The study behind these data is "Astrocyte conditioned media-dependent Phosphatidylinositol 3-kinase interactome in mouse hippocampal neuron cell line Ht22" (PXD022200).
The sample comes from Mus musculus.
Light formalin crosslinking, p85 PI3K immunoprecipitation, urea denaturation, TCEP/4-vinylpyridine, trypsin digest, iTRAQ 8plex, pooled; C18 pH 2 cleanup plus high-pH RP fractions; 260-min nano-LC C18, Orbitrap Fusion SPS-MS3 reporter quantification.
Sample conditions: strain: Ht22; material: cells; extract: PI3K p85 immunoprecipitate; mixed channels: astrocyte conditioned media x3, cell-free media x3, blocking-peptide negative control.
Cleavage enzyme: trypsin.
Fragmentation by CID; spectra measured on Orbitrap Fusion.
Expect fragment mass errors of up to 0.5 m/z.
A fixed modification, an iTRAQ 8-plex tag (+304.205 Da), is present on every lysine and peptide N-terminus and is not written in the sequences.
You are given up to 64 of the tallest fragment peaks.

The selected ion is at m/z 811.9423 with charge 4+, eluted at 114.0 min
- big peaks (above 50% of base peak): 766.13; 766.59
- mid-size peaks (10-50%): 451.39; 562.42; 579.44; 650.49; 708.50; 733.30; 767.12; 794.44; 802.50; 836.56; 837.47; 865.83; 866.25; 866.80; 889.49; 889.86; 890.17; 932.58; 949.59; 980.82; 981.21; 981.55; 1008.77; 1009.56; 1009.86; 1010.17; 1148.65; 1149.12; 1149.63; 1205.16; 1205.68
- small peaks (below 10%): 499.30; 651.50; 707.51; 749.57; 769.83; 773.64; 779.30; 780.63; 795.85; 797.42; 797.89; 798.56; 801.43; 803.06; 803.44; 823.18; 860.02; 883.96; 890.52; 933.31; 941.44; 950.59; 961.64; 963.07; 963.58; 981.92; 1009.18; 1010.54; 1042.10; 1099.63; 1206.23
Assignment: GFIQSLKDDPSQSANVLGEAQK
P(correct): 99%
PTMs: only the fixed ones | Chemical formula: C121[13C]21H234N37[15N]3O45 | Precursor error: -14.4 ppm | Matched intensity: 28% | Bond coverage: 9 of 21 | Source protein: Immunoglobulin G-binding protein A (spa, P38507) | Observed mass: 3243.740 Da | Residues whose order the peaks leave open: G1-L6, K7-D8, D9-Q12, S13-A14, N15-V16, G18-E19
What each peak is: 451.39 -> y1, 562.42 -> y2-NH3, 579.44 -> y2, 650.49 -> y3, 651.50 -> y3 isotope, 749.57 -> b8++, 766.13 -> y16+++, 836.56 -> y5, 890.17 -> b11-H2O++, 949.59 -> y6, 963.07 -> b12++, 1042.10 -> b14++, 1205.16 -> b17++ or y17++